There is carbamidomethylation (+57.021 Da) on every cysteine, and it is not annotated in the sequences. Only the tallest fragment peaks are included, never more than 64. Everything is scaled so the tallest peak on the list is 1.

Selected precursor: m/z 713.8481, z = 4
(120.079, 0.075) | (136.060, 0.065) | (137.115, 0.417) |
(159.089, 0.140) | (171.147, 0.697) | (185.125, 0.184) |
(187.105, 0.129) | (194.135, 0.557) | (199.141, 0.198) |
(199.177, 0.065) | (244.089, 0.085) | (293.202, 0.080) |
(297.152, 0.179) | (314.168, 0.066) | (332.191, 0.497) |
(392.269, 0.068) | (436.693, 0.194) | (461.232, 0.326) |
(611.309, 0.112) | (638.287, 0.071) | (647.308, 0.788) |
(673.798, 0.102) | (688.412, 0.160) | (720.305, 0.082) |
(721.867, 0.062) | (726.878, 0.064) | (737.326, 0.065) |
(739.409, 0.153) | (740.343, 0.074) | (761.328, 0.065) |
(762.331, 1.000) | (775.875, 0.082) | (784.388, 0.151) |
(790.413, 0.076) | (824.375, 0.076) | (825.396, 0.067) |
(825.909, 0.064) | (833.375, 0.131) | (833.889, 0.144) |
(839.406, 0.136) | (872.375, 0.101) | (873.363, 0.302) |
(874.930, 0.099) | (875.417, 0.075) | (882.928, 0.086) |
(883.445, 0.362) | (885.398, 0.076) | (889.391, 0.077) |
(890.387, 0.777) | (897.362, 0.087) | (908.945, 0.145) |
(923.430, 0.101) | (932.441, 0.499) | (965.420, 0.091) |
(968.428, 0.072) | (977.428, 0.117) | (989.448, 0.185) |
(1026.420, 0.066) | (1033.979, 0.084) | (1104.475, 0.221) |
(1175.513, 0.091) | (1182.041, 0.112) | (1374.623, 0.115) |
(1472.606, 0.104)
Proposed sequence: VVGK(+8)PAQLGTQR(+10)S(ph)QEADVQDWEFR(+10)
Chance of being right: 75%
Alternative assignments: VVGK(+8)PAQLGT(ph)QR(+10)SQEADVQDWEFR(+10) [25%]
Identified fragments (top candidate):
imm. F: 120.079
imm. W: 159.089
a2: 171.147
y1: 185.125
int. GK(+8): 194.135
b2: 199.141
int. QD: 244.089
int. VGK(+8): 293.202
int. PAQ: 297.152
y2: 332.191
b4: 392.269
y6-18^2: 436.693
y3: 461.232
y4: 647.308
b7: 688.412
y5: 762.331
b15-98^2: 790.413
b15^2: 839.406
y6-18: 872.375
y6-17: 873.363
b16^2: 874.930
b16^2+i: 875.417
b17-98^2: 883.445
y22^3: 885.398
y6: 890.387
b17-18^2: 923.430
b17^2: 932.441
y16-98^2: 977.428
y7: 989.448
y16^2: 1026.420
y17-98^2: 1033.979
y8: 1104.475
y9: 1175.513
y20-98^2: 1182.041

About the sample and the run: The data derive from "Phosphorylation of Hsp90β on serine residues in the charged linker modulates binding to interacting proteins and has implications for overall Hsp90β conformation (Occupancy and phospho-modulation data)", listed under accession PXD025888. The sample was taken from Homo sapiens. The experiment used Orbitrap Fusion as its mass spectrometer.